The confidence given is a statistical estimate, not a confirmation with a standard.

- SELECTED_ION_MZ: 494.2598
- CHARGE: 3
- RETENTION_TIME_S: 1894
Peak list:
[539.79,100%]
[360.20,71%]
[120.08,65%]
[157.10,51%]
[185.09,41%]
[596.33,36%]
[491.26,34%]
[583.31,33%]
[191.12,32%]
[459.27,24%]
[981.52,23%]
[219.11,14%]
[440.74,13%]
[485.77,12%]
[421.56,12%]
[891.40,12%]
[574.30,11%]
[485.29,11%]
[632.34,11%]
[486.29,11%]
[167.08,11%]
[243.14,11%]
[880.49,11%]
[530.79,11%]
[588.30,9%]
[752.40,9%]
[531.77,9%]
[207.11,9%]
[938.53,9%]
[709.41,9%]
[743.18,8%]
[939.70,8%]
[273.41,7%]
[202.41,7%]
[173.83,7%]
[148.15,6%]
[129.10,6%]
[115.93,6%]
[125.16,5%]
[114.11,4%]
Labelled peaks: y4 at 360.20; y5 at 459.27; y6 at 596.33; y7 at 709.41; y9 at 880.49; y9^2+ at 440.74; y10 at 981.52; y10^2+ at 491.26; y11^2+ at 539.79; y12^2+ at 583.31; y13^3+ at 421.56; b2 at 219.11; y11-18^2+ at 530.79; y12-18^2+ at 574.30; a2 at 191.12; VG-28 internal at 129.10; VG internal at 157.10; PS-18 internal at 167.08; PS internal at 185.09; immonium F at 120.08
Assignment: FAPSPTGNLHVGGAR (99%)
Precursor mass error: -0.5 ppm
Cleavages seen: 9 of 14
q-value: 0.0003
Measured neutral mass: 1479.758 Da

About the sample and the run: The sample was prepared from Arabidopsis thaliana. Conditions of this sample: material: seedlings; time: 1 week old; genotype: gyf-1 complemented with pGYF1-GYF1-GFP; treatment: GFP-Trap pull-down; extract: GFP-Trap immunoprecipitate, on-bead digest. Peptides were generated by digestion with trypsin. Instrument and fragmentation method: Orbitrap Eclipse, HCD.